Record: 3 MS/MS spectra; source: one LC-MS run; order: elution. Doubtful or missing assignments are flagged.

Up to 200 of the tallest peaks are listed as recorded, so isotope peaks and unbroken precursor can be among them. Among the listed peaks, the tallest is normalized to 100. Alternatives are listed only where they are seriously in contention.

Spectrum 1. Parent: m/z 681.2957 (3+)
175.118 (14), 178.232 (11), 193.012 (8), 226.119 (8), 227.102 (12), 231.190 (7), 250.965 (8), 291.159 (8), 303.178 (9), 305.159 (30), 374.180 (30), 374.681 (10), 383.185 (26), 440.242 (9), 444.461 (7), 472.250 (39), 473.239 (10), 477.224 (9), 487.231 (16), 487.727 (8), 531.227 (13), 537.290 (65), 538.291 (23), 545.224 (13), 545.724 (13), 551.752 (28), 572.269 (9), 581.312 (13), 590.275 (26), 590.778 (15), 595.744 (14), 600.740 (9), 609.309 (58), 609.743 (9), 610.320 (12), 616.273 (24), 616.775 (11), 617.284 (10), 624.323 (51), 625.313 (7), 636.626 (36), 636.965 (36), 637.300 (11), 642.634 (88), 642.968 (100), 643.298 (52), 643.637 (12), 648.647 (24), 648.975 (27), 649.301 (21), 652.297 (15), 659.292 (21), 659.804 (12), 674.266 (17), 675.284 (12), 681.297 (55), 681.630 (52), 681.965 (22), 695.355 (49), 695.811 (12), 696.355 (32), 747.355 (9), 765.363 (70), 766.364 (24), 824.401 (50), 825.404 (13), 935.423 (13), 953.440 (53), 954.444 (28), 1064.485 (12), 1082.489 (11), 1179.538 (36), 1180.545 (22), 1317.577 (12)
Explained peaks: 175.118 y1+; 227.102 PE internal; 303.178 y2+; 305.159 b5++; 383.185 b7-H3PO4++; 440.242 y3+; 472.250 b4+; 477.224 y8++; 537.290 y4+; 538.291 y4+ iso1; 545.224 b9++; 545.724 b9++ iso1; 581.312 a5+; 590.275 y10++; 590.778 y10++ iso1; 600.740 b10-H2O++; 609.309 b5+; 609.743 b10++; 624.323 y5+; 648.647 prec-H3PO4+++; 674.266 b11++; 675.284 prec-H2O+++; 681.297 prec+++; 681.630 prec+++ iso1; 681.965 prec+++ iso2; 695.355 y6+; 696.355 y6+ iso1; 765.363 b7-H3PO4+; 766.364 b7-H3PO4+ iso1; 824.401 y7+; 825.404 y7+ iso1; 935.423 y8-H2O+; 953.440 y8+; 954.444 y8+ iso1; 1064.485 y9-H2O+; 1082.489 y9+; 1179.538 y10+; 1180.545 y10+ iso1
Sequences that fit:
1. RVSEHSS(ph)PEEEASPHQR [0.80]
2. RVSEHS(ph)SPEEEASPHQR [0.20]
The site of the modification is ambiguous.
Protein's organism: Mus musculus

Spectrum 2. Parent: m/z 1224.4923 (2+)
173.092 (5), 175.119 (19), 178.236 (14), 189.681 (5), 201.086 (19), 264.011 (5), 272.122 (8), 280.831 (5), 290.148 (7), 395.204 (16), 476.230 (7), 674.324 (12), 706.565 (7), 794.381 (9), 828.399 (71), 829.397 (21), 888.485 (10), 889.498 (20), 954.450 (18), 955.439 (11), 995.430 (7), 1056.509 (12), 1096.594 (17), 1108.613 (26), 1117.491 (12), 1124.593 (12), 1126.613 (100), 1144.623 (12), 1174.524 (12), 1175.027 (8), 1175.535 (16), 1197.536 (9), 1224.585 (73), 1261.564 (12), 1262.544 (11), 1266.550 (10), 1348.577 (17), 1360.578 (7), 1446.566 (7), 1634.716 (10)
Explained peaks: 173.092 a2+; 175.119 y1+; 201.086 b2+; 272.122 b3+; 290.148 y2+; 476.230 y3+; 674.324 y5+; 828.399 y7+; 829.397 y7+ iso1; 954.450 y9-H3PO4+; 1117.491 y10-H3PO4+; 1174.524 y11-H3PO4+; 1175.535 y11-H3PO4+ iso1; 1261.564 y12-H3PO4+; 1348.577 y13-H3PO4+; 1446.566 y13+
Sequences that fit:
1. AEAENNSGVESSGYGS(ph)PGPTWDR with an M+1 precursor [0.99]
Theoretical neutral mass: 2445.9710 Da
Backbone bonds with an ion: 8 of 22

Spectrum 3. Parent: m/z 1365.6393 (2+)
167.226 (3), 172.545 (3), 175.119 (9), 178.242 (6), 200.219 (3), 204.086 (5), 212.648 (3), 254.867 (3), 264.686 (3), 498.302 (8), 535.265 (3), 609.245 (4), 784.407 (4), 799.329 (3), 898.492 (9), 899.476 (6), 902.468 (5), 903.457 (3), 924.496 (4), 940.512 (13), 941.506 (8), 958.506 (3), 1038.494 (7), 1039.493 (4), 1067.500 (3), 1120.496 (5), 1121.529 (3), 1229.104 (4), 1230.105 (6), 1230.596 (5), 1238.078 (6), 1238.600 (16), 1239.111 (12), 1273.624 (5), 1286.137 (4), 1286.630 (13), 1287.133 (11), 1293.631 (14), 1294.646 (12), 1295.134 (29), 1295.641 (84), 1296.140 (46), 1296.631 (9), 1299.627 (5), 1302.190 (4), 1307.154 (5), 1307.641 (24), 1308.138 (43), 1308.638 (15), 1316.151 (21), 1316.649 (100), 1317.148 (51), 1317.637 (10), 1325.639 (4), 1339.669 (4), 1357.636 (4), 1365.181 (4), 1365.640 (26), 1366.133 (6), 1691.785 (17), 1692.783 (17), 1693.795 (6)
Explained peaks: 175.119 y1+; 498.302 b4+; 902.468 b7+; 940.512 y8-H3PO4+; 1038.494 y8+; 1039.493 y8+ iso1; 1067.500 y18-H3PO4++; 1229.104 b21-H3PO4++; 1293.631 b10+; 1316.151 prec-H3PO4++; 1316.649 prec-H3PO4++ iso1; 1317.148 prec-H3PO4++ iso2; 1691.785 b14+; 1692.783 b14+ iso1; 1693.795 b14+ iso2
Sequences that fit:
1. LIRDFQEYVEPGEDFPAS(ph)PQRR with an M+1 precursor [0.60]

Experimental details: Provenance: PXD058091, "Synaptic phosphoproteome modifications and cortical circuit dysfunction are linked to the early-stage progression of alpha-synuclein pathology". Sample: Mus musculus. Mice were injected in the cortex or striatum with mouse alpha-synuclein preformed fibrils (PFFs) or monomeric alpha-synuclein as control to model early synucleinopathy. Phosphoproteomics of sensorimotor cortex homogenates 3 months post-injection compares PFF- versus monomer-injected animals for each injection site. The sample: strain: C57; material: sensorimotor cortex homogenate; treatment: alpha-synuclein preformed fibrils; time: 3 months post-injection; extract: phosphopeptide enrichment (PolyMAC). Peptides were produced with trypsin as the protease. Precursors were fragmented using HCD; instrument: Orbitrap Fusion Lumos.